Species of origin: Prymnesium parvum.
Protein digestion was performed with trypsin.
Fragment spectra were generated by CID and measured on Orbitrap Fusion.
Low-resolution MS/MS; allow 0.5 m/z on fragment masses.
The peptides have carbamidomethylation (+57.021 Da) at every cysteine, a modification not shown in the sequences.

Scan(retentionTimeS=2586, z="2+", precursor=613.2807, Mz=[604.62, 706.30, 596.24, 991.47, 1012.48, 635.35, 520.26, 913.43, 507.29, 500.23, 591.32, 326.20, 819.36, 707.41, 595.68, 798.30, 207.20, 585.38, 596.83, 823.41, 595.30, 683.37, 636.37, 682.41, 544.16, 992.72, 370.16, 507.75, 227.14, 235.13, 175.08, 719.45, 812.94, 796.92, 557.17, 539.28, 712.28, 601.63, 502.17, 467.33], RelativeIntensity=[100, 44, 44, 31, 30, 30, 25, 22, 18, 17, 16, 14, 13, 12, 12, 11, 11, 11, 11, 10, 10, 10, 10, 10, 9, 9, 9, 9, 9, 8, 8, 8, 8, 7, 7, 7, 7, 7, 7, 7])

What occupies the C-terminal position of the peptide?
Arginine (R).

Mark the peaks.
{"y1 +R": 175.08, "y4 +CTA": 507.29, "y5 +Q": 635.35, "y6 +A": 706.30, "y7 +L": 819.36, "y9 +GD": 991.47, "b2 +AY": 235.13, "b5 +GDL": 520.26, "b6 +A": 591.32, "b7 +Q": 719.45, "b5-H2O": 502.17, "a2": 207.20, "precursor-H2O²⁺": 604.62, "y5 13C": 636.37, "y6 13C": 707.41}

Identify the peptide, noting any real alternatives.
- AYGDLAQCTAR	99%